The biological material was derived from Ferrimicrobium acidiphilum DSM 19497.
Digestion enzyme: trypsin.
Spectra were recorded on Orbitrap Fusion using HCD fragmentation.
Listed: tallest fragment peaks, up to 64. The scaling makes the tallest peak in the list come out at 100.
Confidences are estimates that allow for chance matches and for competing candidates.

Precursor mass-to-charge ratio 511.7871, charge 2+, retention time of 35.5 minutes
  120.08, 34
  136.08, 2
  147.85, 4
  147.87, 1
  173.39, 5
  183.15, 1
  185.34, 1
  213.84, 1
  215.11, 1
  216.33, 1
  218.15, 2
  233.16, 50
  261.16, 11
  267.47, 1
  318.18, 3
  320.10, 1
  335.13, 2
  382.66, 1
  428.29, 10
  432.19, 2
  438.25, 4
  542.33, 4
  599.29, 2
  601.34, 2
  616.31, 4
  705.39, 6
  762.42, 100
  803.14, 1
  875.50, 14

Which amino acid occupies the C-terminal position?
It is lysine (K).

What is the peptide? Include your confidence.
FLGYNPIAK
Estimated probability: 0.99

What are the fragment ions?
218.15 → y2
428.29 → y4
542.33 → y5
705.39 → y6
762.42 → y7
875.50 → y8
438.25 → y8²⁺
261.16 → b2
318.18 → b3
233.16 → a2
335.13 → GYN internal
432.19 → GYNP internal
120.08 → F immonium
136.08 → Y immonium

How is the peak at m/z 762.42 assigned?
Peak at m/z 762.42, assigned y7: the last 7 residues (GYNPIAK), charge 1+.

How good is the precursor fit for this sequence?
Since the calculated m/z is 511.7871, the error works out to 0.0 ppm.

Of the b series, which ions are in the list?
b2 and b3.